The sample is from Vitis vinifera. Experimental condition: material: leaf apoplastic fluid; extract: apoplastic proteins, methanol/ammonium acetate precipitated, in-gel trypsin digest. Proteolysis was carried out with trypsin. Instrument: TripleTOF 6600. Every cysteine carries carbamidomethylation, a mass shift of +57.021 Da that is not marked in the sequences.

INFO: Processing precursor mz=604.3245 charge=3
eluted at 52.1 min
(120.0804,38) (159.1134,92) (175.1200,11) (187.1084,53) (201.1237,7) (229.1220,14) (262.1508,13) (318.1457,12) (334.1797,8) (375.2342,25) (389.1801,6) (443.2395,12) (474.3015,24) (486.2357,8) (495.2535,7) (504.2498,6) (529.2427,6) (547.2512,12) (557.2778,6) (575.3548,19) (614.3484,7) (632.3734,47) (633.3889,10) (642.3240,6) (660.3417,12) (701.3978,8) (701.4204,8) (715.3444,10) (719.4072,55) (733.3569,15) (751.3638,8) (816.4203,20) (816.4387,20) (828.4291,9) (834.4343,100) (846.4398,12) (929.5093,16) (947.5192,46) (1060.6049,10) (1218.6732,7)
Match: SVFSTAGTIIDSGTVISR (0.99)
Modified residues: none
Precursor error: +2.4 ppm
Explained intensity: 81%
Bond coverage: 13 of 17
Measured neutral mass: 1809.952 Da
Order taken from the database: S1-V2, S4-A6, G7-T8
Labelled peaks: y1 (175.1200), y2 (262.1508), y3 (375.2342), y4 (474.3015), y5 (575.3548), y6 (632.3734), y7 (719.4072), y8 (834.4343), y9 (947.5192), y10 (1060.6049), y12 (1218.6732), b2 (187.1084), b3 (334.1797), b8 (751.3638), y7-18 (701.3978), y8-18 (816.4203), y9-18 (929.5093), b5-18 (504.2498), b8-18 (733.3569), b9-18 (846.4398), a2 (159.1134), TV internal (201.1237), ID internal (229.1220), immonium F (120.0804)